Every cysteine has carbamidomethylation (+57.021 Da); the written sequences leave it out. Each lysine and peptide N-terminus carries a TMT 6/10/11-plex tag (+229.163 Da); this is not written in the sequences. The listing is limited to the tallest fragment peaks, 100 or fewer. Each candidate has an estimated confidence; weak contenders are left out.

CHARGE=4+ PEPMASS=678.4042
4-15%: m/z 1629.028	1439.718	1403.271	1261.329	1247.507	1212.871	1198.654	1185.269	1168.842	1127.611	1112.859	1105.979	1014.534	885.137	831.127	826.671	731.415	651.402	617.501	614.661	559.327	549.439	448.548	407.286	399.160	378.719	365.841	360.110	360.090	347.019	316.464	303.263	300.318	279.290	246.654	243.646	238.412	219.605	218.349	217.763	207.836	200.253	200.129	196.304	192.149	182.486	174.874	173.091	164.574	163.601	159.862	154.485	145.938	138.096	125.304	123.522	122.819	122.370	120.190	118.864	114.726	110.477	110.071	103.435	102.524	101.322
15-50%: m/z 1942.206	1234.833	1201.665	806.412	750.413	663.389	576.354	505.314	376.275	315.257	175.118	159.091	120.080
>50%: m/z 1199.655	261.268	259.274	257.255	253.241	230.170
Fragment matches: 120.08 imm(F); 159.09 imm(W); 230.17 whole tag; 376.28 y1; 505.31 y2; 559.33 y3-NH3; 576.35 y3; 663.39 y4; 750.41 y5; 1439.72 y10
Candidate: KKDVLQIWDFSSAEK, probable, 90%
Mods: only the fixed ones | Precursor mass error: +0.0 ppm | Share of listed intensity explained: 20% | Backbone bonds with an ion: 6 of 14 | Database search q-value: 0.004 | Order not fixed by the main ion series: K1-L5, Q6-F10

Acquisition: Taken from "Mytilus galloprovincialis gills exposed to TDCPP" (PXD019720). Organism: Mytilus galloprovincialis. Sample conditions: run type: fraction series; material: gills; mixed conditions: control, solvent control (acetone) and TDCPP 10 µg/L at 7 and 28 days; extract: high pH reversed-phase peptide fraction; fraction: fraction 7. Proteins were cut into peptides with trypsin. The spectra were recorded on LTQ Orbitrap Elite.